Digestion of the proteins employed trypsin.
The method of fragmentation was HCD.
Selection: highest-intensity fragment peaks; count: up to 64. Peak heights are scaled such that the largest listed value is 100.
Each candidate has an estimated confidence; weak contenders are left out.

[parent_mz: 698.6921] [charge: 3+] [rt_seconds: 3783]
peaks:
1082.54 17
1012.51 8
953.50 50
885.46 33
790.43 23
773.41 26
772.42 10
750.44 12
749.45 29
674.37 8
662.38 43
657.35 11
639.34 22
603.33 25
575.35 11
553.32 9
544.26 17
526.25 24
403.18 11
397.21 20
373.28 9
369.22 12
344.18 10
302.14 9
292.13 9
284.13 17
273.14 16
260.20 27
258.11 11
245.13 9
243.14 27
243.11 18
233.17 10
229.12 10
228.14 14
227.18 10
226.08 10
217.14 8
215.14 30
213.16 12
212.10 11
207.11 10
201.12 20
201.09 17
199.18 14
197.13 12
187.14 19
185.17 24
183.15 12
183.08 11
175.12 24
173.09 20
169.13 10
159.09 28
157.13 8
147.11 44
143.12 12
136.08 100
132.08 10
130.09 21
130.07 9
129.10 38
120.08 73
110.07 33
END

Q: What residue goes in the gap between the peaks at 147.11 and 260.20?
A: The gap amounts to 113.09; the matching residue is leucine or isoleucine (L/I) at residue mass 113.08.

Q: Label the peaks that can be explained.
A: 147.11 = y1, 260.20 = y2, 373.28 = y3, 187.14 = y3^2+, 662.38 = y6, 790.43 = y7, 953.50 = y8, 1082.54 = y9, 201.09 = b2, 302.14 = b3, 544.26 = b5, 657.35 = b6, 129.10 = y1-18, 130.09 = y1-17, 772.42 = y7-18, 773.41 = y7-17, 183.08 = b2-18, 284.13 = b3-18, 397.21 = b4-18, 526.25 = b5-18, 639.34 = b6-18, 173.09 = a2, 197.13 = int(TL-18), 199.18 = int(LL-28), 201.12 = int(DI-28), 215.14 = int(TL), 227.18 = int(LL), 228.14 = int(LN), 229.12 = int(DI), 243.11 = int(NQ), 243.14 = int(LE), 258.11 = int(QE), 292.13 = int(YQ), 344.18 = int(TLE), 403.18 = int(SSDI), 136.08 = imm Y

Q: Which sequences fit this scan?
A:
#1 EATLELLNQEYQSSDIIK	secure, 99%

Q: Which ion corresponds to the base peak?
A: The peak at m/z 136.08 comes from imm Y, that is, the immonium ion of tyrosine.